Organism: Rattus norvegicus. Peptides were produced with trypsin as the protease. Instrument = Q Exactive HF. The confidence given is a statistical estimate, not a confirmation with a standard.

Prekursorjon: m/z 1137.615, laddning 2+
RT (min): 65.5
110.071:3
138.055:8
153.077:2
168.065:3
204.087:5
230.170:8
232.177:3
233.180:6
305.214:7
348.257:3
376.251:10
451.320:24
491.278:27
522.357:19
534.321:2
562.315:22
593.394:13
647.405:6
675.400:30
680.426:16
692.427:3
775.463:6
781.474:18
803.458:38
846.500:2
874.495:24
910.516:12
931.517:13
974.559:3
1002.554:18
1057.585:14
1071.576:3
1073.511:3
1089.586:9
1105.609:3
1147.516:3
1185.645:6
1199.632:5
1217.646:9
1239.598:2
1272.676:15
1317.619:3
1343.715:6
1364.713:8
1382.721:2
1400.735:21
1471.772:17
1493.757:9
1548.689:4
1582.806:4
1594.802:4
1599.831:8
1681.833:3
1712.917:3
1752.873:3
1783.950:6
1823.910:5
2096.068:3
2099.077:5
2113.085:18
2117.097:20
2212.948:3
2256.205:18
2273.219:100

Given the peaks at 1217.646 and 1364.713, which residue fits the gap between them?
The gap comes to 147.067. The residue that fits is phenylalanine (F), residue mass 147.068.

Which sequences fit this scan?
(+304.21)-ADALQAGASQFETSAAK(+304.21)
Confidence: very strong

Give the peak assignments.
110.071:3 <unknown>
138.055:8 <unknown>
153.077:2 <unknown>
168.065:3 <unknown>
204.087:5 <unknown>
230.170:8 <unknown>
232.177:3 <unknown>
233.180:6 <unknown>
305.214:7 <whole tag>
348.257:3 <a1>
376.251:10 <b1>
451.320:24 <y1>
491.278:27 <b2>
522.357:19 <y2>
534.321:2 <a3>
562.315:22 <b3>
593.394:13 <y3>
647.405:6 <a4>
675.400:30 <b4>
680.426:16 <y4>
692.427:3 <unknown>
775.463:6 <a5>
781.474:18 <y5>
803.458:38 <b5>
846.500:2 <a6>
874.495:24 <b6>
910.516:12 <y6>
931.517:13 <b7>
974.559:3 <a8>
1002.554:18 <b8>
1057.585:14 <y7>
1071.576:3 <b9-H2O>
1073.511:3 <unknown>
1089.586:9 <b9>
1105.609:3 <unknown>
1147.516:3 <unknown>
1185.645:6 <y8>
1199.632:5 <b10-H2O>
1217.646:9 <b10>
1239.598:2 <unknown>
1272.676:15 <y9>
1317.619:3 <unknown>
1343.715:6 <y10>
1364.713:8 <b11>
1382.721:2 <y11-H2O>
1400.735:21 <y11>
1471.772:17 <y12>
1493.757:9 <b12>
1548.689:4 <unknown>
1582.806:4 <y13-NH3>
1594.802:4 <b13>
1599.831:8 <y13>
1681.833:3 <b14>
1712.917:3 <y14>
1752.873:3 <b15>
1783.950:6 <y15>
1823.910:5 <b16>
2096.068:3 <unknown>
2099.077:5 <unknown>
2113.085:18 <unknown>
2117.097:20 <unknown>
2212.948:3 <unknown>
2256.205:18 <unknown>
2273.219:100 <unknown>

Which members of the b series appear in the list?
b1, b2, b3, b4, b5, b6, b7, b8, b9, b10, b11, b12, b13, b14, b15 and b16.

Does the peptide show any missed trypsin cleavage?
None.

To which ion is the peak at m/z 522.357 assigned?
The ion y2 gives the peak at m/z 522.357; it corresponds to the last 2 residues (AK), charge 1+.